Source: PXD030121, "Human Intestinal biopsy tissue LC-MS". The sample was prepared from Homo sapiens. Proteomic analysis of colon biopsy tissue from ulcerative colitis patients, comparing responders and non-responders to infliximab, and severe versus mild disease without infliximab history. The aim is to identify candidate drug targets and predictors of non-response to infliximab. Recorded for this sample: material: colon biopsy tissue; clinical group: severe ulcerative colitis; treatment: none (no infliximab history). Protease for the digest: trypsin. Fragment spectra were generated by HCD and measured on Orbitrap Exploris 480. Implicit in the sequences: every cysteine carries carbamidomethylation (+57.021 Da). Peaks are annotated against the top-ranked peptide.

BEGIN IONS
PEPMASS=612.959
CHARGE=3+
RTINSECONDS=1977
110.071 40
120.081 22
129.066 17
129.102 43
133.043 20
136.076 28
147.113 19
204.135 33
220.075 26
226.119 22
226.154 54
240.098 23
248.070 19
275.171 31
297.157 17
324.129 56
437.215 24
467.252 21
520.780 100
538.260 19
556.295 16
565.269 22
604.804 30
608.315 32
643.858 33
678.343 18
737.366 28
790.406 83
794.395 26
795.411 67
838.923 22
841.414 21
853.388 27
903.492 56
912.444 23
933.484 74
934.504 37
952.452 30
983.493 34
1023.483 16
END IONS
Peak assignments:
737.366 → y5+
933.484 → y7+
467.252 → y7++
643.858 → y11++
795.411 → y14++
838.923 → y15++
248.070 → b2+
556.295 → y4-H2O+
133.043 → a1+
220.075 → a2+
226.119 → internal GAP
136.076 → immonium Y
Assignment: CSSSEGAPKPVYNWVR (prob. 0.90)
Chemical formula: C80H121N23O25S | Calculated monoisotopic mass: 1835.8625 Da | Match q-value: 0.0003
Apparently also in the isolation window: DAHLTWEVAGK/2 at m/z 613.81, with y1+ 147.113, y2+ 204.135, y3+ 275.171, b3+ 324.129, b4+ 437.215, b5+ 538.260, y7+ 790.406, b7+ 853.388, y8+ 903.492, b8+ 952.452, b9+ 1023.483